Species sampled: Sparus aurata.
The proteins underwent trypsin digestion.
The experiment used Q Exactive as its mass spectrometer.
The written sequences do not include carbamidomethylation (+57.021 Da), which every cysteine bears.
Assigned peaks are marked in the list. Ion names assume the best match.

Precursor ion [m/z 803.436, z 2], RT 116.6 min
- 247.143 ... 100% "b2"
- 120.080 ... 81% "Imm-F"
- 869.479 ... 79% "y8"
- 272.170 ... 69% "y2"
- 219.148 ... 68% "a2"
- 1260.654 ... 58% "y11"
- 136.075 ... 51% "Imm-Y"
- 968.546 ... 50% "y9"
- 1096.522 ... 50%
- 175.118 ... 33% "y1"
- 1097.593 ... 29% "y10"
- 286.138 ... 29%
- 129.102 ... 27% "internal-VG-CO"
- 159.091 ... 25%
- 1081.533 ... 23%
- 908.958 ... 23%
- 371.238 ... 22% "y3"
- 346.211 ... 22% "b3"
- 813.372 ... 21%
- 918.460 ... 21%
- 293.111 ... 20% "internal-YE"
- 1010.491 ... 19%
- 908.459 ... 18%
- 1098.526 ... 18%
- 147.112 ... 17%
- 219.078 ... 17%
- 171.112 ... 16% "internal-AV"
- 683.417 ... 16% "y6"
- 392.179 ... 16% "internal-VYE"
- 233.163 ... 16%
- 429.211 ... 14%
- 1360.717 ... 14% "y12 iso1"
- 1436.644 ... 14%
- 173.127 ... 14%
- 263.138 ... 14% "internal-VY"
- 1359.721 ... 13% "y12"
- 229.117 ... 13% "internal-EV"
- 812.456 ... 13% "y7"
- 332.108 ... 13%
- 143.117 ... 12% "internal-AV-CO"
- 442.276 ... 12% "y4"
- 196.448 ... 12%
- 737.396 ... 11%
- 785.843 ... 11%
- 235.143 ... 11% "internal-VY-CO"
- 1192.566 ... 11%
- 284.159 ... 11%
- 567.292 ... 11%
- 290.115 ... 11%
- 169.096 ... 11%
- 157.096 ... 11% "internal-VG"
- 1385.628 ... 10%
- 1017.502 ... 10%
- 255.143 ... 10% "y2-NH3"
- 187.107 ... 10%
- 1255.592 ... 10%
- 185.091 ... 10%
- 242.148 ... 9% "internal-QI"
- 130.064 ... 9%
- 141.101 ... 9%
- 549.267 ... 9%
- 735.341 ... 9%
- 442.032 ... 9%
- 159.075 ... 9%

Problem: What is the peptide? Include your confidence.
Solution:
* VFVYEVGEQIAVPR | 0.99
Likely co-fragmented peptide: ADVIQATGDAVCIFK, charge 2, m/z 804.40; its peaks: y1 at 147.112, b3 at 286.138, y4 at 567.292, y6 at 737.396, y9 at 1010.491, y10 at 1081.533